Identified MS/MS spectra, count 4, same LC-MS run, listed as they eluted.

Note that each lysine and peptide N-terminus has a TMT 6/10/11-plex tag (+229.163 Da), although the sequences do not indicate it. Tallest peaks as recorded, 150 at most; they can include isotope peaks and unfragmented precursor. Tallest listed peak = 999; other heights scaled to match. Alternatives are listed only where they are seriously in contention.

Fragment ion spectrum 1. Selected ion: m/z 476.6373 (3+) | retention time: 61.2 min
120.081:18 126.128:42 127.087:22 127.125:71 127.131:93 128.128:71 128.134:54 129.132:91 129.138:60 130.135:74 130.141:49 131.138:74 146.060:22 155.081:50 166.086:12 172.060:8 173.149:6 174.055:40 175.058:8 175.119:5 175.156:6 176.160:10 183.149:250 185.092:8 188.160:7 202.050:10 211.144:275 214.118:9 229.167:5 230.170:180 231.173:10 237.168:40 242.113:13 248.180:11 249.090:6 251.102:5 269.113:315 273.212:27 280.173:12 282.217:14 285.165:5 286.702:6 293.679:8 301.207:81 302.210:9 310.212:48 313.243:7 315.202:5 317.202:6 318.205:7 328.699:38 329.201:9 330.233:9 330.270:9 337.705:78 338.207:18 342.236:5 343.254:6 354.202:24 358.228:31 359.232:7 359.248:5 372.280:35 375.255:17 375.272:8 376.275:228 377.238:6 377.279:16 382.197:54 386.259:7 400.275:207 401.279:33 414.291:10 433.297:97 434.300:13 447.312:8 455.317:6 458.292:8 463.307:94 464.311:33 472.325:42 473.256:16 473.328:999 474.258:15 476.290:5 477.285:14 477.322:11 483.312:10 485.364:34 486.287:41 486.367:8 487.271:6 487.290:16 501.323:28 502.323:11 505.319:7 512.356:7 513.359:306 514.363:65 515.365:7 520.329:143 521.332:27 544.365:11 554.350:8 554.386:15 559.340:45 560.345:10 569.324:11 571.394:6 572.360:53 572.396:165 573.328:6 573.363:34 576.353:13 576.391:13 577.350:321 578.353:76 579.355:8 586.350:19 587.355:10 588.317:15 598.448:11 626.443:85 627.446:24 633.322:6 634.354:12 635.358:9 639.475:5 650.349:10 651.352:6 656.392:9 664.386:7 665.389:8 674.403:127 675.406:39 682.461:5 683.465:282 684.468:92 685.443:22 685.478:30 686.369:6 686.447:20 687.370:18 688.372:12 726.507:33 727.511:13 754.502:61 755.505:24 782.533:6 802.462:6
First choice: AVIIGAPGSGK (confidence 99%)
Molecular formula: C59[13C]8H116N14[15N]2O17 | Precursor error: -0.9 ppm | Bond coverage: 10 of 10
Fragment matches:
| m/z | ion |
|---|---|
| 126.128 | reporter ion |
| 127.087 | int. PG-CO |
| 127.125 | reporter ion |
| 127.131 | reporter ion |
| 128.128 | reporter ion |
| 128.134 | reporter ion |
| 129.132 | reporter ion |
| 129.138 | reporter ion |
| 130.135 | reporter ion |
| 130.141 | reporter ion |
| 131.138 | reporter ion |
| 155.081 | int. PG |
| 230.170 | whole tag |
| 231.173 | whole tag iso1 |
| 242.113 | int. PGS |
| 273.212 | a1 |
| 280.173 | y4-H2O 2+ |
| 301.207 | b1 |
| 302.210 | b1 iso1 |
| 328.699 | y5-H2O 2+ |
| 329.201 | y5-H2O 2+ iso1 |
| 337.705 | y5 2+ |
| 338.207 | y5 2+ iso1 |
| 359.248 | y1-NH3 |
| 372.280 | a2 |
| 376.275 | y1 |
| 377.279 | y1 iso1 |
| 400.275 | b2 |
| 401.279 | b2 iso1 |
| 433.297 | y2 |
| 434.300 | y2 iso1 |
| 485.364 | a3 |
| 486.367 | a3 iso1 |
| 513.359 | b3 |
| 514.363 | b3 iso1 |
| 515.365 | b3 iso2 |
| 520.329 | y3 |
| 521.332 | y3 iso1 |
| 559.340 | y4-H2O |
| 560.345 | y4-H2O iso1 |
| 577.350 | y4 |
| 578.353 | y4 iso1 |
| 579.355 | y4 iso2 |
| 598.448 | a4 |
| 626.443 | b4 |
| 627.446 | b4 iso1 |
| 656.392 | y5-H2O |
| 674.403 | y5 |
| 675.406 | y5 iso1 |
| 683.465 | b5 |
| 684.468 | b5 iso1 |
| 726.507 | a6 |
| 727.511 | a6 iso1 |
| 754.502 | b6 |
| 755.505 | b6 iso1 |
| 802.462 | y7 |

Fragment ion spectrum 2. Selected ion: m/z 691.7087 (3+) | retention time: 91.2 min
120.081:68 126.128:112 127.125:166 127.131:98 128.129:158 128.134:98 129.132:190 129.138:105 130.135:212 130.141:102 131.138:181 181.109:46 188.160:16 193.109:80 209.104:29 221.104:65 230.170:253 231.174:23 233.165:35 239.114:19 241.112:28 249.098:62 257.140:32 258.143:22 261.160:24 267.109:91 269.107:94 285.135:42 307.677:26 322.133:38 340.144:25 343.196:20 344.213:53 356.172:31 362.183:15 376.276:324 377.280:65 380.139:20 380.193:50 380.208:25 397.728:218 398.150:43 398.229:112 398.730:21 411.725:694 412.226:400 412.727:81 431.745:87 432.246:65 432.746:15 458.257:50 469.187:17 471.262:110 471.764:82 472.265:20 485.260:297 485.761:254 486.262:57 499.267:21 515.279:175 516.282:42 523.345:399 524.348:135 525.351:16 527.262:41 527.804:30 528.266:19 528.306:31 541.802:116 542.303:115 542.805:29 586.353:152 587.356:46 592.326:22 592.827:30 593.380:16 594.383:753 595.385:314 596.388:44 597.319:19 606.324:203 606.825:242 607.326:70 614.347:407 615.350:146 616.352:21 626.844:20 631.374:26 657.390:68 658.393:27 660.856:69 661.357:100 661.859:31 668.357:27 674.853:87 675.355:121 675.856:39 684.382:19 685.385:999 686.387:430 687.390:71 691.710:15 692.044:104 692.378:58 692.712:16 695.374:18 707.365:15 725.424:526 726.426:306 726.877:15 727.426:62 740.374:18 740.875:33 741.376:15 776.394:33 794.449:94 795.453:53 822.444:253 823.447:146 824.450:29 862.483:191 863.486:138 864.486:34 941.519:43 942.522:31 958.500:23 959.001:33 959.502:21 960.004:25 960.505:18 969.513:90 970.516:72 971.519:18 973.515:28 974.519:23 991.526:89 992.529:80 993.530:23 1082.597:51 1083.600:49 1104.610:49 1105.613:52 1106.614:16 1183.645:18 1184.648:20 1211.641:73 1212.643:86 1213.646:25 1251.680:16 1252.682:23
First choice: NNGVAHFLEHMAFK (confidence 99%)
Molecular formula: C89[13C]8H147N23[15N]2O23S | Precursor error: +0.5 ppm | Bond coverage: 13 of 13
Fragment matches:
| m/z | ion |
|---|---|
| 120.081 | F immonium |
| 126.128 | reporter ion |
| 127.125 | reporter ion |
| 127.131 | reporter ion |
| 128.129 | reporter ion |
| 128.134 | reporter ion |
| 129.132 | reporter ion |
| 129.138 | reporter ion |
| 130.135 | reporter ion |
| 130.141 | reporter ion |
| 131.138 | reporter ion |
| 181.109 | int. AH-CO |
| 209.104 | int. AH |
| 230.170 | whole tag |
| 231.174 | whole tag iso1 |
| 233.165 | int. FL-CO |
| 239.114 | int. EH-CO |
| 241.112 | int. HM-CO |
| 249.098 | int. EH-H2O |
| 257.140 | int. HF-CO |
| 261.160 | int. FL |
| 267.109 | int. EH |
| 269.107 | int. HM |
| 285.135 | int. HF |
| 340.144 | int. HMA |
| 344.213 | b1 |
| 356.172 | int. AHF |
| 362.183 | int. LEH-H2O |
| 376.276 | y1 |
| 377.280 | y1 iso1 |
| 380.139 | int. EHM-H2O |
| 380.193 | int. LEH |
| 398.150 | int. EHM |
| 411.725 | b6 2+ |
| 412.226 | b6 2+ iso1 |
| 412.727 | b6 2+ iso2 |
| 431.745 | y5 2+ |
| 432.246 | y5 2+ iso1 |
| 432.746 | y5 2+ iso2 |
| 458.257 | b2 |
| 469.187 | int. EHMA |
| 485.260 | b7 2+ |
| 485.761 | b7 2+ iso1 |
| 486.262 | b7 2+ iso2 |
| 515.279 | b3 |
| 516.282 | b3 iso1 |
| 523.345 | y2 |
| 524.348 | y2 iso1 |
| 525.351 | y2 iso2 |
| 527.262 | int. HFLE |
| 528.266 | int. HFLE iso1 |
| 541.802 | b8 2+ |
| 542.303 | b8 2+ iso1 |
| 542.805 | b8 2+ iso2 |
| 586.353 | a4 |
| 587.356 | a4 iso1 |
| 594.383 | y3 |
| 595.385 | y3 iso1 |
| 596.388 | y3 iso2 |
| 597.319 | b4-NH3 |
| 606.324 | b9 2+ |
| 606.825 | b9 2+ iso1 |
| 607.326 | b9 2+ iso2 |
| 614.347 | b4 |
| 615.350 | b4 iso1 |
| 616.352 | b4 iso2 |
| 657.390 | a5 |
| 658.393 | a5 iso1 |
| 668.357 | b5-NH3 |
| 674.853 | b10 2+ |
| 675.355 | b10 2+ iso1 |
| 675.856 | b10 2+ iso2 |
| 685.385 | b5 |
| 686.387 | b5 iso1 |
| 687.390 | b5 iso2 |
| 691.710 | prec 3+ |
| 725.424 | y4 |
| 726.426 | y4 iso1 |
| 727.426 | y4 iso2 |
| 740.374 | b11 2+ |
| 794.449 | a6 |
| 795.453 | a6 iso1 |
| 822.444 | b6 |
| 823.447 | b6 iso1 |
| 824.450 | b6 iso2 |
| 862.483 | y5 |
| 863.486 | y5 iso1 |
| 864.486 | y5 iso2 |
| 941.519 | a7 |
| 942.522 | a7 iso1 |
| 969.513 | b7 |
| 970.516 | b7 iso1 |
| 971.519 | b7 iso2 |
| 973.515 | y6-H2O |
| 974.519 | y6-H2O iso1 |
| 991.526 | y6 |
| 992.529 | y6 iso1 |
| 993.530 | y6 iso2 |
| 1082.597 | b8 |
| 1083.600 | b8 iso1 |
| 1104.610 | y7 |
| 1105.613 | y7 iso1 |
| 1106.614 | y7 iso2 |
| 1183.645 | a9 |
| 1184.648 | a9 iso1 |
| 1211.641 | b9 |
| 1212.643 | b9 iso1 |
| 1213.646 | b9 iso2 |
| 1251.680 | y8 |
| 1252.682 | y8 iso1 |

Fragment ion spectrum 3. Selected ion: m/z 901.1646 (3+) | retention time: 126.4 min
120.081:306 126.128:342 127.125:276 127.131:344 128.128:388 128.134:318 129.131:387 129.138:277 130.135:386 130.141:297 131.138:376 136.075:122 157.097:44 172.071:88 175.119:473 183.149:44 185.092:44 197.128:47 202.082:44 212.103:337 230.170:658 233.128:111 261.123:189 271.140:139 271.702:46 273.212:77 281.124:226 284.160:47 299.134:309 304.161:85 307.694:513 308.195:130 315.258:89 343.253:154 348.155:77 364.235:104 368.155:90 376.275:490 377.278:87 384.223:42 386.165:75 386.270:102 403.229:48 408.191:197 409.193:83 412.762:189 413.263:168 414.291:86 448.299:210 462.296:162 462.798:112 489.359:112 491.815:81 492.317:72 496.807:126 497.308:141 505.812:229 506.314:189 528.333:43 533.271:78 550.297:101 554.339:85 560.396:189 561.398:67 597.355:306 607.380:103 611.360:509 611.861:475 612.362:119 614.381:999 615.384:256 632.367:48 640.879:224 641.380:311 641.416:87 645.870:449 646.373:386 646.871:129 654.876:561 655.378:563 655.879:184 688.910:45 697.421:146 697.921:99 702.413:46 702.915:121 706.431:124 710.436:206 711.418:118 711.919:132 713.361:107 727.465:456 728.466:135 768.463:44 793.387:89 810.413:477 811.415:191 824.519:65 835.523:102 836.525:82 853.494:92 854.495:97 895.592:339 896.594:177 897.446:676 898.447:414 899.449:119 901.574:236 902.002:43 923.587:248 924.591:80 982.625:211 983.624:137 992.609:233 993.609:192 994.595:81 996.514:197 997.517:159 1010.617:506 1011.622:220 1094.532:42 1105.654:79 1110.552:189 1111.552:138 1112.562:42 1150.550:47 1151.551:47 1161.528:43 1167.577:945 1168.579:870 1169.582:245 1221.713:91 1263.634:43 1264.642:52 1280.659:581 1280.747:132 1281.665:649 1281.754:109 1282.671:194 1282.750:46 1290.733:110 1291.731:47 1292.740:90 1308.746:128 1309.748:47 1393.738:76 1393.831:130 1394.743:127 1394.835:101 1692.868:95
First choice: RLDIPVSPNSILGNVSPYFVER (confidence 99%)
Molecular formula: C120[13C]4H198N31[15N]O35 | Precursor error: -3.0 ppm | Bond coverage: 20 of 21
Fragment matches:
| m/z | ion |
|---|---|
| 120.081 | F immonium |
| 126.128 | reporter ion |
| 127.125 | reporter ion |
| 127.131 | reporter ion |
| 128.128 | reporter ion |
| 128.134 | reporter ion |
| 129.131 | reporter ion |
| 129.138 | reporter ion |
| 130.135 | reporter ion |
| 130.141 | reporter ion |
| 131.138 | reporter ion |
| 136.075 | Y immonium |
| 157.097 | int. SP-CO |
| 172.071 | int. GN |
| 175.119 | y1 |
| 185.092 | int. SP |
| 197.128 | int. PV |
| 202.082 | int. NS |
| 212.103 | int. PN |
| 230.170 | whole tag |
| 233.128 | int. PY-CO |
| 261.123 | int. PY |
| 271.140 | int. GNV |
| 281.124 | int. SPN-H2O |
| 284.160 | int. PVS |
| 299.134 | int. SPN |
| 304.161 | y2 |
| 307.694 | b3 2+ |
| 308.195 | b3 2+ iso1 |
| 348.155 | int. SPY |
| 364.235 | b4 2+ |
| 384.223 | int. LGNV |
| 386.165 | int. SPNS |
| 386.270 | b1 |
| 403.229 | y3 |
| 408.191 | int. PYF |
| 409.193 | int. PYF iso1 |
| 412.762 | b5 2+ |
| 413.263 | b5 2+ iso1 |
| 462.296 | b6 2+ |
| 462.798 | b6 2+ iso1 |
| 496.807 | b7-H2O 2+ |
| 497.308 | b7-H2O 2+ iso1 |
| 505.812 | b7 2+ |
| 506.314 | b7 2+ iso1 |
| 533.271 | y4-NH3 |
| 550.297 | y4 |
| 554.339 | b8 2+ |
| 597.355 | b3-NH3 |
| 611.360 | b9 2+ |
| 611.861 | b9 2+ iso1 |
| 612.362 | b9 2+ iso2 |
| 614.381 | b3 |
| 615.384 | b3 iso1 |
| 645.870 | b10-H2O 2+ |
| 646.373 | b10-H2O 2+ iso1 |
| 646.871 | b10-H2O 2+ iso2 |
| 654.876 | b10 2+ |
| 655.378 | b10 2+ iso1 |
| 655.879 | b10 2+ iso2 |
| 702.413 | b11-H2O 2+ |
| 710.436 | b4-NH3 |
| 711.418 | b11 2+ |
| 711.919 | b11 2+ iso1 |
| 713.361 | y5 |
| 727.465 | b4 |
| 728.466 | b4 iso1 |
| 793.387 | y6-NH3 |
| 810.413 | y6 |
| 811.415 | y6 iso1 |
| 824.519 | b5 |
| 853.494 | b14 2+ |
| 895.592 | a6 |
| 896.594 | a6 iso1 |
| 897.446 | y7 |
| 898.447 | y7 iso1 |
| 899.449 | y7 iso2 |
| 923.587 | b6 |
| 924.591 | b6 iso1 |
| 982.625 | a7 |
| 983.624 | a7 iso1 |
| 992.609 | b7-H2O |
| 993.609 | b7-H2O iso1 |
| 996.514 | y8 |
| 997.517 | y8 iso1 |
| 1010.617 | b7 |
| 1011.622 | b7 iso1 |
| 1110.552 | y9 |
| 1111.552 | y9 iso1 |
| 1112.562 | y9 iso2 |
| 1150.550 | y10-NH3 |
| 1151.551 | y10-NH3 iso1 |
| 1167.577 | y10 |
| 1168.579 | y10 iso1 |
| 1169.582 | y10 iso2 |
| 1221.713 | b9 |
| 1263.634 | y11-NH3 |
| 1264.642 | y11-NH3 iso1 |
| 1280.659 | y11 |
| 1280.747 | a10 |
| 1281.665 | y11 iso1 |
| 1281.754 | a10 iso1 |
| 1282.671 | y11 iso2 |
| 1282.750 | a10 iso2 |
| 1290.733 | b10-H2O |
| 1291.731 | b10-H2O iso1 |
| 1308.746 | b10 |
| 1309.748 | b10 iso1 |
| 1393.738 | y12 |
| 1394.743 | y12 iso1 |

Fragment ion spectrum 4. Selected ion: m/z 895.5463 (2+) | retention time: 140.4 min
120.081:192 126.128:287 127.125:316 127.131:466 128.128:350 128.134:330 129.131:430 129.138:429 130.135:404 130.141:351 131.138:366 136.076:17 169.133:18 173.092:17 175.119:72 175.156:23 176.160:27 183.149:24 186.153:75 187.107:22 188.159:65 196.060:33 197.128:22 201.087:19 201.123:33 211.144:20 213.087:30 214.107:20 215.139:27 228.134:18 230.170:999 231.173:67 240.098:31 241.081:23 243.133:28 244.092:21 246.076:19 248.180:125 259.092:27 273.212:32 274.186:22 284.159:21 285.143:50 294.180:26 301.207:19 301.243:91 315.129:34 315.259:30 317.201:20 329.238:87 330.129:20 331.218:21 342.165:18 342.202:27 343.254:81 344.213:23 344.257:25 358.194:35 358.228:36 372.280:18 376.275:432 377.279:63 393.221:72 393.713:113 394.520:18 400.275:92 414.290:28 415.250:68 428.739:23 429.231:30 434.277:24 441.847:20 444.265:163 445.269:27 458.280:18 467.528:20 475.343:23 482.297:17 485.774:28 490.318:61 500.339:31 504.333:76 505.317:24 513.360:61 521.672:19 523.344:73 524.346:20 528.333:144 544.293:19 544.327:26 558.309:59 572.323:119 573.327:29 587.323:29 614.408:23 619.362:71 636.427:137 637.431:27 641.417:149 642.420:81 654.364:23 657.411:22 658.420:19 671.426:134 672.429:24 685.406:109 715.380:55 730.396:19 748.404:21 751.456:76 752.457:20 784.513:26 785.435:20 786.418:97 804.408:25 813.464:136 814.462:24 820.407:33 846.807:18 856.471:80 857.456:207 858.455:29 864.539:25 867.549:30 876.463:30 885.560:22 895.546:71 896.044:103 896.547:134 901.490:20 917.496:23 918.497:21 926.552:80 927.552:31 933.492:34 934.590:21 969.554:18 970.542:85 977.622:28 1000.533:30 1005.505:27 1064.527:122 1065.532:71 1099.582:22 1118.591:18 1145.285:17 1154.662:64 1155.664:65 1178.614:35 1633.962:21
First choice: VDQLQLIDLFK (confidence 99%)
Molecular formula: C78[13C]8H142N16[15N]2O22 | Precursor error: +1.4 ppm | Bond coverage: 10 of 10
Fragment matches:
| m/z | ion |
|---|---|
| 120.081 | F immonium |
| 126.128 | reporter ion |
| 127.125 | reporter ion |
| 127.131 | reporter ion |
| 128.128 | reporter ion |
| 128.134 | reporter ion |
| 129.131 | reporter ion |
| 129.138 | reporter ion |
| 130.135 | reporter ion |
| 130.141 | reporter ion |
| 131.138 | reporter ion |
| 230.170 | whole tag |
| 231.173 | whole tag iso1 |
| 301.243 | a1 |
| 329.238 | b1 |
| 342.202 | int. LID |
| 376.275 | y1 |
| 377.279 | y1 iso1 |
| 444.265 | b2 |
| 445.269 | b2 iso1 |
| 523.344 | y2 |
| 524.346 | y2 iso1 |
| 544.327 | a3 |
| 572.323 | b3 |
| 573.327 | b3 iso1 |
| 636.427 | y3 |
| 637.431 | y3 iso1 |
| 657.411 | a4 |
| 658.420 | a4 iso1 |
| 685.406 | b4 |
| 751.456 | y4 |
| 752.457 | y4 iso1 |
| 813.464 | b5 |
| 814.462 | b5 iso1 |
| 864.539 | y5 |
| 895.546 | prec 2+ |
| 896.044 | prec 2+ iso1 |
| 896.547 | prec 2+ iso2 |
| 926.552 | b6 |
| 927.552 | b6 iso1 |
| 977.622 | y6 |
| 1154.662 | b8 |
| 1155.664 | b8 iso1 |

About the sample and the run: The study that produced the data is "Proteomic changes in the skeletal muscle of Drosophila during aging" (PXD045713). Taxonomy: Drosophila melanogaster. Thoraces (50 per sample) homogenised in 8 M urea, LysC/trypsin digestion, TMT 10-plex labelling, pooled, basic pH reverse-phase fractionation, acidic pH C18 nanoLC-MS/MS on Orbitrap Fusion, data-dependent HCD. Sample conditions: run type: fraction series; strain: w1118; material: thorax (skeletal muscle), male; mixed conditions: age 1 week and 8 weeks; fraction: 7. Digestion was done with trypsin. The spectra come from Orbitrap Fusion, and fragmentation was by HCD.